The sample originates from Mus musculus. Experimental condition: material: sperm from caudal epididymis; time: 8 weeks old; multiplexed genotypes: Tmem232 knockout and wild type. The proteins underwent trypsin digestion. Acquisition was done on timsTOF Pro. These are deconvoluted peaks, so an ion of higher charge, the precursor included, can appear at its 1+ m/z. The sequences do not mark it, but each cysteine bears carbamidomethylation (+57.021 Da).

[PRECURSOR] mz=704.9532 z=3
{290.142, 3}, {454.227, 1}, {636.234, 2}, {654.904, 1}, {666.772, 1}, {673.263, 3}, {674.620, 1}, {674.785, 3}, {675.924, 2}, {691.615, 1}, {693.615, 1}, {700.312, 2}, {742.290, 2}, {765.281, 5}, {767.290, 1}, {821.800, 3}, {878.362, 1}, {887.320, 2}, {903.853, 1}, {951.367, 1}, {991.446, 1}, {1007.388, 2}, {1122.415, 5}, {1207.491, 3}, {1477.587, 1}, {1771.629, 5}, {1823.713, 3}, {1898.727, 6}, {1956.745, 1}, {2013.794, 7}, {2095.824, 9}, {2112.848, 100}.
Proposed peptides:
  VNKECCHGDLLECADDR and a sodium ion in place of a proton (+21.982 Da), position not fixed by the fragments 0.90
Protein match: Albumin (Alb, P07724)
Location: 265-281
Protein's organism: Mus musculus
Measured neutral mass: 2111.838 Da
What each peak is:
2112.848  precursor
2013.794  y16
765.281  y6
1771.629  y14
1122.415  b9
1823.713  b15
821.800  y13²⁺
674.785  b11²⁺
290.142  y2
636.234  y5
1007.388  y16²⁺
878.362  y7
991.446  y8
454.227  b4-NH3
903.853  b15-NH3²⁺
1477.587  b12